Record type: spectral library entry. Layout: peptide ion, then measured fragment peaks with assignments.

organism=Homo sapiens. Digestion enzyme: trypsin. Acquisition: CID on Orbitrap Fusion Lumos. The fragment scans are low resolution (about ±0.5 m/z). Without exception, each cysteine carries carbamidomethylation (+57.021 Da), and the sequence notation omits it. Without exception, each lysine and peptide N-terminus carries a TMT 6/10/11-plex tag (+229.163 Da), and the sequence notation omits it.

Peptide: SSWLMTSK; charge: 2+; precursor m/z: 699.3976
230.20 19
317.27 14 b1
376.33 28 y1 or a2
404.28 21 b2
463.38 37 y2
562.41 21 a3
564.45 59 y3
572.32 14 b3-H2O
589.36 9
590.41 67 b3
624.40 6
654.58 7
667.55 11
668.52 7
675.51 19 a4
677.46 28 y4-H2O
678.47 100 y4-NH3
679.52 10 y4-NH3 M+1
681.48 12
684.59 17
687.61 6
690.47 44 p-H2O^2
695.42 7 y4
703.46 17 b4
722.91 11
773.70 7
808.64 60 y5
834.56 40 b5
935.60 23 b6
994.64 31 y6
1004.55 7 b7-H2O
1022.58 11 b7
1040.65 11
1081.68 33 y7
1168.74 28
1239.76 51
1240.71 50
1241.69 20
1242.73 35
1243.75 37
Probability correct: 99%